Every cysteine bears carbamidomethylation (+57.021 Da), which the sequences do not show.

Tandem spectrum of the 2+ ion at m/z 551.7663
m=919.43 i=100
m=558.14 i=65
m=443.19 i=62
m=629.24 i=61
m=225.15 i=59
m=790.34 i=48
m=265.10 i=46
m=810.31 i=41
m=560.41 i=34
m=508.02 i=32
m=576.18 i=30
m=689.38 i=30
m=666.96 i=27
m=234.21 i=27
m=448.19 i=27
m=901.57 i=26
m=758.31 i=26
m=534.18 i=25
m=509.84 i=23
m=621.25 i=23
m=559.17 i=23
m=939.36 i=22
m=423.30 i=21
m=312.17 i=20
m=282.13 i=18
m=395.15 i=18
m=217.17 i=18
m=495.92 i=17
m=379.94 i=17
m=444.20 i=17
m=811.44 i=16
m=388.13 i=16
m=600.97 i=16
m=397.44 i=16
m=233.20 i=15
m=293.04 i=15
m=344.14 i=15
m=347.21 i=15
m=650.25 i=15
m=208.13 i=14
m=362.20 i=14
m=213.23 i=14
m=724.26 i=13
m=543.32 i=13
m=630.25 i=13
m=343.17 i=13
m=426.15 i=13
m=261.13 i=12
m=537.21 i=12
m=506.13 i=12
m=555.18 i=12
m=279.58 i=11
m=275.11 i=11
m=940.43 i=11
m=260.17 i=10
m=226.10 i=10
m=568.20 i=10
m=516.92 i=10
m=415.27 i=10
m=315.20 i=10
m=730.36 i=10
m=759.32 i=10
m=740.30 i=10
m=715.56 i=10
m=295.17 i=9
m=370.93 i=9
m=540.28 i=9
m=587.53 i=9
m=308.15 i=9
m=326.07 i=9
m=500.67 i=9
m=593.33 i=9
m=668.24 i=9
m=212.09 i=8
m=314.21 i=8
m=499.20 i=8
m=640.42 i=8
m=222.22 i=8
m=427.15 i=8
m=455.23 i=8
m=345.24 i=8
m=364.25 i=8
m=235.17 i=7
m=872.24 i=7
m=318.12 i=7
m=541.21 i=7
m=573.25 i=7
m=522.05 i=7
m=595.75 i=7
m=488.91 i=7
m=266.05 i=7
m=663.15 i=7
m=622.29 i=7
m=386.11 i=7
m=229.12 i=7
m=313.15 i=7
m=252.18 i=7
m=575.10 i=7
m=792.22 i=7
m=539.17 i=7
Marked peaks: 260.17: y2, 423.30: y3, 650.25: y5, 810.31: y6, 939.36: y7, 293.04: b2, 275.11: b2-H2O, 663.15: b5-NH3, 265.10: a2, 539.17: a4, 811.44: y6 isotope, 940.43: y7 isotope
Candidate peptides:
  YECNIYLK: high
Elemental formula: C50H75N11O15S; Matched intensity: 13%; Backbone bonds with an ion: 5 of 7; Protein match: L-threonine dehydratase biosynthetic IlvA (ilvA, P37946); Location: 42-49; Residues whose order the peaks leave open: N4-I5, L7-K8

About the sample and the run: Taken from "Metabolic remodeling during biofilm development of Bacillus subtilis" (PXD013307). Species of origin: Bacillus subtilis subsp. subtilis NCIB 3610 = ATCC 6051 = DSM 10. Sample details: strain: NCIB 3610; material: pellicle biofilm cells; time: 28 h. The proteins had been digested by trypsin. Fragmentation mode: HCD. Low-resolution MS/MS; allow 0.5 m/z on fragment masses.